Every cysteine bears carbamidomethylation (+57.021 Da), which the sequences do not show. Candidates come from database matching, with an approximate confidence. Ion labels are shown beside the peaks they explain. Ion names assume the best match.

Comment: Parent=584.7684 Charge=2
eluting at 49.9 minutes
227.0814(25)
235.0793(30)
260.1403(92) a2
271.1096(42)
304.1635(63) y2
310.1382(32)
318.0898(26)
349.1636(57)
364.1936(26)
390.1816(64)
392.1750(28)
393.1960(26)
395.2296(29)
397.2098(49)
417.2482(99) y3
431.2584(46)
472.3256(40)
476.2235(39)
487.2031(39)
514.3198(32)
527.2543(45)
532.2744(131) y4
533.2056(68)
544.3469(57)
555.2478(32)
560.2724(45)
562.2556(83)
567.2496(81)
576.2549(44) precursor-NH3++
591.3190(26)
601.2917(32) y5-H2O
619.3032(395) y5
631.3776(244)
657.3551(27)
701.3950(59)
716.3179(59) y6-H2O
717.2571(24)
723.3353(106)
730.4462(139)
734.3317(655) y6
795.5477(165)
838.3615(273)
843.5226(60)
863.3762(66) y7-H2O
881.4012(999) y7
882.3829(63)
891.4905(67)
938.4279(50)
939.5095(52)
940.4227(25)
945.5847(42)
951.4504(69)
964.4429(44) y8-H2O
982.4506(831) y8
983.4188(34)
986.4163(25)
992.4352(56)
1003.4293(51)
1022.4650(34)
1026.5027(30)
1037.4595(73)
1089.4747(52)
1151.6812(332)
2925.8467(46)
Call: WTFDSDIER 0.99
PTMs: none | Molecular formula: C52H73N13O18 | Monoisotopic mass: 1167.5197 Da | Precursor error: +2.2 ppm | Matched intensity: 52%

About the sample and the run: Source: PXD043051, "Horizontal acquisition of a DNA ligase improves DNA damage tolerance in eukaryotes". Sample source (organism): Adineta vaga. Proteolysis: trypsin. Instrument = timsTOF Pro.